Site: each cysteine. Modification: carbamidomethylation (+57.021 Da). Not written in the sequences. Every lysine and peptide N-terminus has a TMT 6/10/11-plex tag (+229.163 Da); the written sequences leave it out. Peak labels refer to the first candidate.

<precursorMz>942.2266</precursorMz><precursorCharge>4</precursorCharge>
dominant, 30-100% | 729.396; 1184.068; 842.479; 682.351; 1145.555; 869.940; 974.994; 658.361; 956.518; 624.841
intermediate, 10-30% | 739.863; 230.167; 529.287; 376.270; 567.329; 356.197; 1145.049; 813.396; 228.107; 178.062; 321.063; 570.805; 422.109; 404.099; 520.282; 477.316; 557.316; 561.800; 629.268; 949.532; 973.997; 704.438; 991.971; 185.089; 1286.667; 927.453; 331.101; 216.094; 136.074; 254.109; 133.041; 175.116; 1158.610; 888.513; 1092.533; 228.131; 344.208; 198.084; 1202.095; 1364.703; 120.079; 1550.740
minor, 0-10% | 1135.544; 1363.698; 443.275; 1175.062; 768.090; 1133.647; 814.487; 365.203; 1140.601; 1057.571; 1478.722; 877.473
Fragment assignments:
  376.270 y1 +K
  477.316 y2 +T
  704.438 y4 +NI
  1133.647 y7 +RCI
  567.329 y7++
  624.841 y8++ +D
  1363.698 y9 +D
  682.351 y9++
  1478.722 y10 +N(deam)
  739.863 y10++
  813.396 y11++ +F
  869.940 y12++ +I
  927.453 y13++ +D
  991.971 y14++ +E
  1135.544 y17++ +SSI
  1184.068 y18++ +P
  344.208 b1 +N
  443.275 b2 +V
  557.316 b3 +N
  658.361 b4 +T
  729.396 b5 +A
  842.479 b6 +L
  956.518 b7 +N
  1057.571 b8 +T
  1158.610 b9 +T
  1286.667 b10 +Q
  1175.062 y18-H2O++
  1140.601 b9-H2O
  814.487 a6
  185.089 internal-PS
  198.084 internal-NT-H2O
  216.094 internal-NT
  228.131 internal-LN
  629.268 internal-PSSIED
  120.079 immonium F
  133.041 immonium C(cam)
  230.167 tag ion
  1364.703 y9 isotope
Peptide: NVNTALNTTQIPSSIEDIFN(deam)DDRCINITK
Chance of being right: 0.99
Modified residues: deamidation on N20 | Molecular formula: C155[13C]8H267N41[15N]2O56S | Mass error: -13.9 ppm | Bond coverage: 23 of 28 | Stretches of unproven order: S13-I15, R23-I25, N26-I27

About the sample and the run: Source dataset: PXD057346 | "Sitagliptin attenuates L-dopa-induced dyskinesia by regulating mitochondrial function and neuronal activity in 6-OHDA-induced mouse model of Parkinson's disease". Organism: Mus musculus. Conditions of this sample: run type: fraction series; material: striatum; mixed conditions: vehicle + L-dopa and sitagliptin + L-dopa; fraction: fraction 03. Cleaved with trypsin. Measured on Orbitrap Exploris 240 (HCD).